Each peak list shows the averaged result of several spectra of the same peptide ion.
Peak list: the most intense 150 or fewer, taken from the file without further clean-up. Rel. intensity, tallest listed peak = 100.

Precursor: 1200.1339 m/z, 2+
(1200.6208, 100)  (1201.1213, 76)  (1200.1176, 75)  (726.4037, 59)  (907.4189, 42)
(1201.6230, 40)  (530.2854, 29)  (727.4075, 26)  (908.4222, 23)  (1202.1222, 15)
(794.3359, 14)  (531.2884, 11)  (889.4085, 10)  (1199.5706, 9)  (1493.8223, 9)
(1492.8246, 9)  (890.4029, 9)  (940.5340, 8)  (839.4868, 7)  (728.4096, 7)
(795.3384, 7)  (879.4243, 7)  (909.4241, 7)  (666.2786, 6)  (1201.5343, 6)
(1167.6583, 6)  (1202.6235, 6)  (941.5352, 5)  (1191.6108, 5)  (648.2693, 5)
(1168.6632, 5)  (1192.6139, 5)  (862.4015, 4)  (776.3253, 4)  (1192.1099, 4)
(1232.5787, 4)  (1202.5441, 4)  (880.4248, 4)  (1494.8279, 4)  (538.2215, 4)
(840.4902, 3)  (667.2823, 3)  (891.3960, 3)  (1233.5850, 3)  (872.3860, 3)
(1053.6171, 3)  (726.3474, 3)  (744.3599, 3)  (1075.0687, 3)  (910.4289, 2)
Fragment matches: 530.2854 y5, 726.4037 y7 +PV, 839.4868 y8 +I, 940.5340 y9 +T, 1053.6171 y10 +I, 1167.6583 y11 +N, 1492.8246 y14 +PEV, 1075.0687 y19^2, 538.2215 b4, 666.2786 b5 +Q, 794.3359 b6 +Q, 907.4189 b7 +L, 1232.5787 b10 +PEV, 648.2693 b5-H2O, 776.3253 b6-H2O, 889.4085 b7-H2O, 879.4243 a7, 1191.6108 precursor-NH3^2, 1200.1176 precursor^2, 531.2884 y5 M+1, 667.2823 b5 M+1, 727.4075 y7 M+1, 728.4096 y7 M+2, 795.3384 b6 M+1, 840.4902 y8 M+1, 880.4248 a7 M+1, 890.4029 b7-H2O M+1, 891.3960 b7-H2O M+2, 908.4222 b7 M+1, 909.4241 b7 M+2, 910.4289 b7 M+3, 941.5352 y9 M+1, 1168.6632 y11 M+1, 1192.1099 precursor-NH3^2 M+1, 1192.6139 precursor-NH3^2 M+2, 1200.6208 precursor^2 M+1, 1201.1213 precursor^2 M+2, 1201.6230 precursor^2 M+3, 1233.5850 b10 M+1, 1493.8223 y14 M+1, 1494.8279 y14 M+2
Possible sequences:
- YSWTQQLPEVNITIPVPQGTK, probability 0.99
Mods: none; Chemical formula: C110H171N27O33; Calculated monoisotopic mass: 2398.2533 Da

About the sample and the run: The sample under study is from Zea mays. Fragmentation method: CID.